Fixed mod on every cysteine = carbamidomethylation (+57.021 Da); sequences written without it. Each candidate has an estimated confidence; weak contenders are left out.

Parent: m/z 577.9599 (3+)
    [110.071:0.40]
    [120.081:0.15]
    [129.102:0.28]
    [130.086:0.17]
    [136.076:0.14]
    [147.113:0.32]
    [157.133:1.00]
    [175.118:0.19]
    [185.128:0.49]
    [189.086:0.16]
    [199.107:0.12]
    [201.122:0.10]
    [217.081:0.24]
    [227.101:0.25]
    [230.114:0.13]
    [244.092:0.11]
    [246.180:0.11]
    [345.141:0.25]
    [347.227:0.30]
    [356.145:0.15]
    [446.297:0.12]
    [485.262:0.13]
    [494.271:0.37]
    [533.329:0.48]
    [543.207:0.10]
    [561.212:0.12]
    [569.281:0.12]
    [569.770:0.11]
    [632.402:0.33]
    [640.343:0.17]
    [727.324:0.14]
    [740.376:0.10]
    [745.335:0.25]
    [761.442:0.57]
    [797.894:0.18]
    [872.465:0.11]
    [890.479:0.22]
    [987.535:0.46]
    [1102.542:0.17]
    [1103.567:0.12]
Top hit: ALSETQDPEEVSVTVK
Match confidence: 0.99
Monoisotopic mass: 1730.8574 Da
Precursor error: +0.3 ppm
Share of listed intensity explained: 78%
Peptide ends: one end was not made by the enzyme
Residues whose order the peaks leave open: A1-L2, S3-D7
Peak assignments: 147.11 (y1), 246.18 (y2), 347.23 (y3), 446.30 (y4), 533.33 (y5), 632.40 (y6), 761.44 (y7), 890.48 (y8), 987.54 (y9), 494.27 (y9++), 185.13 (b2), 745.34 (b7), 129.10 (y1-H2O), 130.09 (y1-NH3), 872.47 (y8-H2O), 485.26 (y9-H2O++), 727.32 (b7-H2O), 157.13 (a2), 189.09 (internal-SE-CO), 199.11 (internal-PE-CO), 201.12 (internal-LS), 217.08 (internal-SE), 227.10 (internal-PE), 230.11 (internal-TQ), 244.09 (internal-QD), 345.14 (internal-TQD), 356.15 (internal-PEE)

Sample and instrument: Species listed for the study: Homo sapiens and Mus musculus. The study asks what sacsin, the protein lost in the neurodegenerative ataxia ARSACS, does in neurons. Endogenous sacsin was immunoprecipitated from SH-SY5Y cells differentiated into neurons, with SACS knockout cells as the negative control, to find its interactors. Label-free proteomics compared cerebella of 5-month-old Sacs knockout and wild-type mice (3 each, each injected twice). Recorded for this sample: strain: C57BL/6; material: cerebellum; genotype: Sacs knockout; extract: whole tissue lysate (8 M urea); method: Orbitrap Exploris 480. Enzymatic digestion was performed using trypsin. Note that fragmentation was by HCD.